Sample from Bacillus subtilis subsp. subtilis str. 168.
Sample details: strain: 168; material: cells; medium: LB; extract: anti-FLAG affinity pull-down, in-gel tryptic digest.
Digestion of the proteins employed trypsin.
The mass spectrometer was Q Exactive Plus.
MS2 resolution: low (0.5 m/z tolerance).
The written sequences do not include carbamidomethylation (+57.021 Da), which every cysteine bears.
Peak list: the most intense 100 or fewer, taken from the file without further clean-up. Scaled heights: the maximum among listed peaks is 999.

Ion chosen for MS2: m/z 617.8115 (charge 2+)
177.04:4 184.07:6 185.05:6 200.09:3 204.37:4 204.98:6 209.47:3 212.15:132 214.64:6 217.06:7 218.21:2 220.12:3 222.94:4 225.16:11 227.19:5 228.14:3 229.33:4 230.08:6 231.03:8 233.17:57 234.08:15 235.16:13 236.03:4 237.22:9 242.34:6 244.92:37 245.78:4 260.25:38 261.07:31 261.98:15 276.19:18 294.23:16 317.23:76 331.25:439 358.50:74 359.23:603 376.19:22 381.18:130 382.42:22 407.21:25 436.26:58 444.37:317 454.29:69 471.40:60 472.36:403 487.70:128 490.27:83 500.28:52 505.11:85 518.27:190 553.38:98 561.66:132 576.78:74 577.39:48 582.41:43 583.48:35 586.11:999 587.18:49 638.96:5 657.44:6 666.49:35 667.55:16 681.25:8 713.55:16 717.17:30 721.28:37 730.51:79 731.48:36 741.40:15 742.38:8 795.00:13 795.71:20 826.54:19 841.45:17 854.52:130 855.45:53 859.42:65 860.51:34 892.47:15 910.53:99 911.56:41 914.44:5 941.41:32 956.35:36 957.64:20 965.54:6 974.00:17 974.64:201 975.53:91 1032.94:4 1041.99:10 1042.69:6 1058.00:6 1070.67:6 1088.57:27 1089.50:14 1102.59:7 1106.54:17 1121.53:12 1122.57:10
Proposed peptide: LFDEIVHSM[Oxidation]K
Certainty: confident
Modifications: oxidation on M9; Formula: C55H87N13O17S; Error: +1.7 ppm; Share of listed intensity explained: 25%; Bond coverage: 8 of 9; From protein: Heme-based aerotactic transducer HemAT (hemAT, O07621); Position in protein: 380-389; Order not shown by the fragments: I5-V6
Peak identities: 974.64: y(8), 518.27: y(4), 561.66: y(9)^2, 381.18: y(3), 854.52: b(7), 487.70: y(8)^2, 975.53: y(8) iso1, 505.11: b(4), 730.51: y(6), 859.42: y(7), 233.17: a(2), 855.45: b(7) iso1, 500.28: y(4)-H2O, 731.48: y(6) iso1, 860.51: y(7) iso1, 941.41: b(8), 1088.57: b(9), 376.19: b(3), 1089.50: b(9) iso1